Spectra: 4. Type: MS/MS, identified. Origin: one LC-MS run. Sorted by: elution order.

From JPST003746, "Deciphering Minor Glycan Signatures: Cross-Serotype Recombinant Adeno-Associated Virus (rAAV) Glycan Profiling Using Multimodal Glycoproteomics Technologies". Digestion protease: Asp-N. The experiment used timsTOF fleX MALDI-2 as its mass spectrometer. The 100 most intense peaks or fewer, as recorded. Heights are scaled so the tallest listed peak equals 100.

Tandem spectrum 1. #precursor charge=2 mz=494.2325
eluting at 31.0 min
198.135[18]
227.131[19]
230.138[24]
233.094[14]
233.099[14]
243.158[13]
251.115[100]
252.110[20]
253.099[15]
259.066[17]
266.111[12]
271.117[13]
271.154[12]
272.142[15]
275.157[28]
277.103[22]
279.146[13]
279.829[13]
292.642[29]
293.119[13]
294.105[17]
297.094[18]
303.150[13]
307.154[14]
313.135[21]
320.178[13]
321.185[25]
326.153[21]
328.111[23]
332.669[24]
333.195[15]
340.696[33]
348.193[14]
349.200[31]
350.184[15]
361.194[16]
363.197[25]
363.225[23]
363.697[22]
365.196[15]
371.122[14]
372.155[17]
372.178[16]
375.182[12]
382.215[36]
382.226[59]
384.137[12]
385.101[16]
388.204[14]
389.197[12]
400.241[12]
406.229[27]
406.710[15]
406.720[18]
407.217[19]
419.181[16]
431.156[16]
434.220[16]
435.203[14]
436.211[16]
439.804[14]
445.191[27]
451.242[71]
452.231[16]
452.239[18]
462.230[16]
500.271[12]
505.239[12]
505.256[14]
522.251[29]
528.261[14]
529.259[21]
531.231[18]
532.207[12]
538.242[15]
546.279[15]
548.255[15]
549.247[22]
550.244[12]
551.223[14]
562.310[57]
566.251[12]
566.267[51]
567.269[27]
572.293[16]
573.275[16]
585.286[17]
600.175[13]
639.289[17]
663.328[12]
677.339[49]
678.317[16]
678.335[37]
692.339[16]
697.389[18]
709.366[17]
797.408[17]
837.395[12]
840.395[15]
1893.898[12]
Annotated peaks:
| m/z | ion |
|---|---|
| 709.366 | y5 |
| 435.203 | b3 +DYR |
| 549.247 | b4 +N |
| 677.339 | b5 +K |
| 840.395 | b6 +Y |
| 293.119 | y2-H2O |
| 692.339 | y5-NH3 |
| 531.231 | b4-H2O |
| 532.207 | b4-NH3 |
ID: DYRNKYE
ID confidence: high
PTMs: none
Calculated mass: 986.4458 Da
Explained intensity: 9%
Backbone bonds with an ion: 5 of 6
Neutral mass: 986.450 Da

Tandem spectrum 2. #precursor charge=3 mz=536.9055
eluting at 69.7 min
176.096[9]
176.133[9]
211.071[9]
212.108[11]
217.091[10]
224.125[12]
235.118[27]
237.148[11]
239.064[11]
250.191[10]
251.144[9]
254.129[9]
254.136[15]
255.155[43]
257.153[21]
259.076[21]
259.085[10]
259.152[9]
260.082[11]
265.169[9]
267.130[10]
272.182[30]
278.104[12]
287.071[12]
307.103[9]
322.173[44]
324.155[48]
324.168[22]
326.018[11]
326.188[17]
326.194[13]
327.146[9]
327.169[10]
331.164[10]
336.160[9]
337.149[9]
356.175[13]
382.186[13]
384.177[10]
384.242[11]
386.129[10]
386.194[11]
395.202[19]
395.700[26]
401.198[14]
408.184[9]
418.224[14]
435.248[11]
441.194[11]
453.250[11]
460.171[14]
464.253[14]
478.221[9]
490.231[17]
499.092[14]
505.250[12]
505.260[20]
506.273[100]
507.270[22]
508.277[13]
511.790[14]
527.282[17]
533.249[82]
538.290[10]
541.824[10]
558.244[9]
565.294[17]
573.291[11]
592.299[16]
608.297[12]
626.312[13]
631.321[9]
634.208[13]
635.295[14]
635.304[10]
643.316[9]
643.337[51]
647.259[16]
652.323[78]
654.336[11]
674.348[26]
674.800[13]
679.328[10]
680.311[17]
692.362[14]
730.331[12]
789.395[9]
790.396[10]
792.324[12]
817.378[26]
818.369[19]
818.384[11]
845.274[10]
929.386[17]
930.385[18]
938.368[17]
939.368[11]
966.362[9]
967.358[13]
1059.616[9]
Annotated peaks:
| m/z | ion |
|---|---|
| 506.273 | y4 |
| 643.337 | y5 +H |
| 322.173 | y5++ |
| 792.324 | y6 +C[+45.9877] |
| 929.386 | y7 +H |
| 533.249 | b4 |
| 267.130 | b4++ |
| 680.311 | b5 +F |
| 817.378 | b6 +H |
| 966.362 | b7 +C[+45.9877] |
| 626.312 | y5-NH3 |
| 505.250 | a4 |
| 652.323 | a5 |
| 418.224 | internal-FNR |
| 565.294 | internal-FNRF |
| 818.384 | b6 isotope |
| 930.385 | y7 isotope |
ID: DFNRFHC[+45.9877]HFSPR
ID confidence: high
Neutral mass: 1607.695 Da

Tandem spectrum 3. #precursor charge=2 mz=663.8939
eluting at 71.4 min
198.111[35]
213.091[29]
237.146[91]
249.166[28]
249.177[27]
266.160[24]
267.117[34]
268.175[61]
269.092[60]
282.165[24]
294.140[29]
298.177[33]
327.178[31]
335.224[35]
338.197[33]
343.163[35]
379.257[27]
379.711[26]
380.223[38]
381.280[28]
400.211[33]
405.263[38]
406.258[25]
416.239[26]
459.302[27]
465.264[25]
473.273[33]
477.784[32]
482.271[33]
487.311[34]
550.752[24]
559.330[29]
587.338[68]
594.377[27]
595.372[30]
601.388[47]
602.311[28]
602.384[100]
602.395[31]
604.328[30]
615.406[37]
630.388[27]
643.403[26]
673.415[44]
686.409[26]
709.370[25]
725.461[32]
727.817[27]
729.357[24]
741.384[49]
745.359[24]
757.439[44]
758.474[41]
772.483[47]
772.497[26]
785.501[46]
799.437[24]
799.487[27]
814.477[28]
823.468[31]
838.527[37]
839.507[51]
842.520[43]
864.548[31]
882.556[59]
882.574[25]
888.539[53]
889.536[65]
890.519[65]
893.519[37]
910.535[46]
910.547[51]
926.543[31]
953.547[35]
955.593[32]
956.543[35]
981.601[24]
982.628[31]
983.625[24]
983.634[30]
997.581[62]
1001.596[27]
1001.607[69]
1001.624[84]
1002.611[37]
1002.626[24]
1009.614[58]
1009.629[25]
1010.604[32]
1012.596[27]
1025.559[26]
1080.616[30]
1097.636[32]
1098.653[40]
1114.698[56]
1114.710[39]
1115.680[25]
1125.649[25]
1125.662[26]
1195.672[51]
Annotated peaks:
| m/z | ion |
|---|---|
| 725.461 | y7 |
| 888.539 | y8 +Y |
| 1001.607 | y9 +L |
| 1114.698 | y10 +I |
| 213.091 | b2 +DP |
| 602.311 | b5 +ILY |
| 379.711 | b6++ +R |
| 1025.559 | b9 +PVA |
| 1195.672 | b11 +VA |
| 741.384 | b6-NH3 |
| 298.177 | a3 |
| 997.581 | a9 |
| 1002.611 | y9 isotope |
ID: DPILYRPVAVAL
ID confidence: high
PTMs: none
Calculated mass: 1325.7707 Da
Explained intensity: 15%
Backbone bonds with an ion: 7 of 11
Neutral mass: 1325.773 Da

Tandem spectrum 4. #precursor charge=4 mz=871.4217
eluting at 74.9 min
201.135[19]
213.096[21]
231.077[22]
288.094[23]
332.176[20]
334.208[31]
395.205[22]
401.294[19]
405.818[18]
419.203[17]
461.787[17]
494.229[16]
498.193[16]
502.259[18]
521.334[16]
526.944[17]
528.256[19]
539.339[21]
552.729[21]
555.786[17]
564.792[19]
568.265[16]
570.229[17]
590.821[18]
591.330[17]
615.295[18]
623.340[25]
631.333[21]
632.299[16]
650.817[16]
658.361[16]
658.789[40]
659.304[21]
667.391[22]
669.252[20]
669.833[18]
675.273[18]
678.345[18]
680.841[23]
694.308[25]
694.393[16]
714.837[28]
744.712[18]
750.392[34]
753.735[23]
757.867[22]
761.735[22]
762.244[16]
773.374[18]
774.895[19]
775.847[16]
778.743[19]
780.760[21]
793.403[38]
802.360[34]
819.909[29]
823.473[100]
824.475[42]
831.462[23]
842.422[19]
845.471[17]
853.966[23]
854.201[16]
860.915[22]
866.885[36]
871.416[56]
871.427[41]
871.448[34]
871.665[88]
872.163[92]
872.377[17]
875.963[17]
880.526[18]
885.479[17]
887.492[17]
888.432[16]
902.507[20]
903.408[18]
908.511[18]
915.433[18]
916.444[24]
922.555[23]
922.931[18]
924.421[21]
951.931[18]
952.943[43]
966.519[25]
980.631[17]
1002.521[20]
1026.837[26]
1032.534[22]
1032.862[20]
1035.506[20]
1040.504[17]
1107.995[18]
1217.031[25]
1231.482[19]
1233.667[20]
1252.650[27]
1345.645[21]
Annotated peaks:
| m/z | ion |
|---|---|
| 401.294 | y3 +LLR |
| 667.391 | y5 +EH |
| 823.473 | y7 +GV |
| 922.555 | y8 +V |
| 461.787 | y8++ |
| 590.821 | y10++ +EE |
| 875.963 | y16++ |
| 802.360 | b8 |
| 903.408 | b9 +T |
| 658.789 | b12++ +FEH |
| 866.885 | b16++ |
| 951.931 | b18++ +IG |
| 1233.667 | y11-H2O |
| 1107.995 | b21-NH3++ |
| 871.427 | prec++++ |
| 824.475 | y7 isotope |
ID: DDGTPTSKTFEHVTSEIGAEEAEEVGVEHLLR
ID confidence: high
PTMs: none
Calculated mass: 3481.6485 Da
Explained intensity: 20%
Backbone bonds with an ion: 10 of 31
Neutral mass: 3481.658 Da